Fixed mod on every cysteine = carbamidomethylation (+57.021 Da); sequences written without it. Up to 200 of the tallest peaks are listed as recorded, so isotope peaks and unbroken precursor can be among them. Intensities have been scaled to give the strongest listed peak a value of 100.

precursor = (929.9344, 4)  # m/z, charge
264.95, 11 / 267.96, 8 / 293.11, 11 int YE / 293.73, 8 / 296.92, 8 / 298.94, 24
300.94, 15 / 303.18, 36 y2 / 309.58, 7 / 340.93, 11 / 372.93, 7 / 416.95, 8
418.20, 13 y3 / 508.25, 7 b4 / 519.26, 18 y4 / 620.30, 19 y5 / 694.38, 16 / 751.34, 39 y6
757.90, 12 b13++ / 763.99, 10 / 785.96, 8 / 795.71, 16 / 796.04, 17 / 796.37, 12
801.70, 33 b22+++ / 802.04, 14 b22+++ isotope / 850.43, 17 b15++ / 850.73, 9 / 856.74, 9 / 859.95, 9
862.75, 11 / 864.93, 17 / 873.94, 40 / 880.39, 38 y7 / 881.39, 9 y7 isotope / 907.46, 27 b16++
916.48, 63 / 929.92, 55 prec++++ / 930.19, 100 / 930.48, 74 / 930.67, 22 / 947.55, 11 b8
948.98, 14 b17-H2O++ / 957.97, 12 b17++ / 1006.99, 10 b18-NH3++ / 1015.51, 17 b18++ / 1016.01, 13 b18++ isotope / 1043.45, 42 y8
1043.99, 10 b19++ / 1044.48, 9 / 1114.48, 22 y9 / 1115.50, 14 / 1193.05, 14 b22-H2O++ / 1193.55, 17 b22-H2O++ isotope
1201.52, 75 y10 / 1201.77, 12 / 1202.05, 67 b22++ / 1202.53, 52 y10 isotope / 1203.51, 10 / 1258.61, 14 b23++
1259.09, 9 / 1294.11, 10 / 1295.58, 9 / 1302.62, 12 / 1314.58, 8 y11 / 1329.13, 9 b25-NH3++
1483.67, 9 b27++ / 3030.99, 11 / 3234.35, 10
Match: ELHQLLGRPHGFEANNTDGSNDISAYEMTTDQR
Assignment confidence: firm
PTMs: none
Chemical formula: C155H238N48O57S
Theoretical neutral mass: 3715.6921 Da
Matched intensity: 54%
Backbone bonds with an ion: 18 of 32
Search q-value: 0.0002
Residues whose order the peaks leave open: E1-Q4, L5-R8, P9-E13, A14-N15, S20-D22, Q32-R33

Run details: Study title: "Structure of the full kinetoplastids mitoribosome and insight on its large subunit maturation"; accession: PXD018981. Organisms in this study: Leishmania tarentolae and Trypanosoma cruzi cruzi. Enzyme: trypsin. MS/MS acquired on Q Exactive.